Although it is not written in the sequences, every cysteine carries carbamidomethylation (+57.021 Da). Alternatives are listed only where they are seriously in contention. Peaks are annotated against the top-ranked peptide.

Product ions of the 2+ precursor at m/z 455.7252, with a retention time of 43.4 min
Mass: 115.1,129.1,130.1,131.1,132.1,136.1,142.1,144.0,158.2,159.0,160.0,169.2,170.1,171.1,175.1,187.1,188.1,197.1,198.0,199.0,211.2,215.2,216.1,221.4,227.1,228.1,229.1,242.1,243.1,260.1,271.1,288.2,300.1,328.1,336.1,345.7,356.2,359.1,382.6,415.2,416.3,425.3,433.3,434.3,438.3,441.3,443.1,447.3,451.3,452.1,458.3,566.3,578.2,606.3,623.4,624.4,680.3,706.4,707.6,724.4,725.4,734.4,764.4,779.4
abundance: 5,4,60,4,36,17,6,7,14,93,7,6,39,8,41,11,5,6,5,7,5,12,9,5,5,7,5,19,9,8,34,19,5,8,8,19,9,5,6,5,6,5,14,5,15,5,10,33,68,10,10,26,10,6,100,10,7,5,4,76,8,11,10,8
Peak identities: 175.1 = y1+; 451.3 = y3+; 566.3 = y4+; 623.4 = y5+; 724.4 = y6+; 433.3 = y3-H2O+; 706.4 = y6-H2O+; 260.1 = a2+; 288.2 = b2+ or y2+; 136.1 = immonium Y; 452.1 = y3+ iso1; 624.4 = y5+ iso1; 725.4 = y6+ iso1
Rank 1: WTGDYLR
Probability correct: 0.99
Also possible: -
Precursor mass error: +1.5 ppm
Bond coverage: 5 of 6
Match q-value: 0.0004
Source protein: Catalase-peroxidase (katG, A0ABU5LLH5)
Residues: 329-335
Measured neutral mass: 909.436 Da
Residues whose order the peaks leave open: Y5-L6

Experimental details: The study's record names Rhizobium sp. Leaf68 and Sphingomonas sp. Leaf257. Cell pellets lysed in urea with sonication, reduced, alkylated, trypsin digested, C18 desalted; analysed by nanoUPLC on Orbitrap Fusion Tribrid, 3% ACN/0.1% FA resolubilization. enzyme=trypsin. Spectra were recorded on Orbitrap Fusion using HCD fragmentation. Fragment tolerance: 0.5 m/z.